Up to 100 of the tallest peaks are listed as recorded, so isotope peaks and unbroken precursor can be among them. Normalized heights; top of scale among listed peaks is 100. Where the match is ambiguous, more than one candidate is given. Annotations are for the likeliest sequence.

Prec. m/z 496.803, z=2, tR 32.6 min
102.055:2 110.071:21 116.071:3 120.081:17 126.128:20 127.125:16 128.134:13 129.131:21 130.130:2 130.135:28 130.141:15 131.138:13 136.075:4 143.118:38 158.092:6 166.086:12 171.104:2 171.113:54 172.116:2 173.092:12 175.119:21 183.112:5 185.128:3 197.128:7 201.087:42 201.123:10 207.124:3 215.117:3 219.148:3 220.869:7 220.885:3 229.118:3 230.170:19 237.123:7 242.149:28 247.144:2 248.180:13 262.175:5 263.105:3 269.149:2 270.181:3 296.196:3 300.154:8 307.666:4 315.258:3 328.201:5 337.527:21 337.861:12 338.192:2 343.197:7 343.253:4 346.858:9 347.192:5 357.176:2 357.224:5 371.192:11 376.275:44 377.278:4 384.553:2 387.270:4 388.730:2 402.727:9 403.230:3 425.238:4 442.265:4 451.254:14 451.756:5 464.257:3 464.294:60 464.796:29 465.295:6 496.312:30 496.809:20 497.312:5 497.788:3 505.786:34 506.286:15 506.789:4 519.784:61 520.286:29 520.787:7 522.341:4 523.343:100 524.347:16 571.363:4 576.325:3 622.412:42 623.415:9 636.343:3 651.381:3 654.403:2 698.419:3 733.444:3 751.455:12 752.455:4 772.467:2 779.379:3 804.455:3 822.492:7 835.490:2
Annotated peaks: y1 +K(tmt) 376.275, y2 +F 523.343, y3 +V 622.412, y4 +E 751.455, y5 +A 822.492, b2 +GL 171.113, b3 +A 242.149, b4 +E 371.192, y4-H2O 733.444, a2 143.118, a4 343.197, internal-AEV 300.154, E immonium 102.055, F immonium 120.081, whole tag 230.170, tag reporter 126.128, tag reporter 127.125, tag reporter 128.134, tag reporter 129.131, tag reporter 130.130, tag reporter 130.135, tag reporter 130.141, tag reporter 131.138, b2 isotope 172.116, y1 isotope 377.278, y2 isotope 524.347, y3 isotope 623.415, y4 isotope 752.455
Peptide matches:
1. GLAEVFK(tmt) (95%)
Intensity explained: 46%
Bond coverage: 5 of 6
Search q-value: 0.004
Taxon: Oceanidesulfovibrio marinus
Observed mass: 991.591 Da

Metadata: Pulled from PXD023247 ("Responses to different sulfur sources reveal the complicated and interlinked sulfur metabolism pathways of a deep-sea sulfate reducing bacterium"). The biological source of the sample is Oceanidesulfovibrio marinus. Sample conditions: run type: fraction series; strain: CS1; material: cells. Cleaved with trypsin. These are HCD spectra acquired on Q Exactive Plus.